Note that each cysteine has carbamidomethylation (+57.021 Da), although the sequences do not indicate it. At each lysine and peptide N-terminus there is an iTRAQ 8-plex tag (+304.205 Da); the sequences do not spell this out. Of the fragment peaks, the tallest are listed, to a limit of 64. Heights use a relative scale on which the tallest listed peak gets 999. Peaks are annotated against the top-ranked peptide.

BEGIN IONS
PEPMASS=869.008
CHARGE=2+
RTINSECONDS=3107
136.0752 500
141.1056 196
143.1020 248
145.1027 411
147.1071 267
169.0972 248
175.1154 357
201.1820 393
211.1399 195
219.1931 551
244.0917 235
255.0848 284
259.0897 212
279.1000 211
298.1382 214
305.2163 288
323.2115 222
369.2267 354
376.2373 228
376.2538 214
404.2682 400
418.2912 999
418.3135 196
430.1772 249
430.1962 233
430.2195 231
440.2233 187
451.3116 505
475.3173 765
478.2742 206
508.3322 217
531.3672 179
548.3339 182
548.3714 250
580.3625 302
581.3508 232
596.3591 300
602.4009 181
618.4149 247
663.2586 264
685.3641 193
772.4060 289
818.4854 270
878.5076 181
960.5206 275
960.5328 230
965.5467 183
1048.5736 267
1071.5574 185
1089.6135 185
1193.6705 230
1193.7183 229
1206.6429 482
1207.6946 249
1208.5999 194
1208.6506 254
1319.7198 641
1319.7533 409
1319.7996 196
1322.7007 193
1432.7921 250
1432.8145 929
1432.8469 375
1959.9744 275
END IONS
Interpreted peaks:
175.1154,y1
418.2912,b1
478.2742,y4
618.4149,b3
818.4854,b5
1048.5736,y9
1206.6429,y11
1319.7198,y12
Proposed peptides:
1. LLSAEQSLLVFGR: 99%
Share of listed intensity explained: 18%; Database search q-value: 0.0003; Order taken from the database: Q6-L9, V10-G12

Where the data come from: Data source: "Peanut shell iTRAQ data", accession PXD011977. Species of origin: Arachis hypogaea. Experimental condition: run type: fraction series; material: shell; extract: high-pH reversed-phase peptide fraction; itraq channels: mixed treatment conditions. Digestion was done with trypsin. Analysis was carried out on TripleTOF 5600.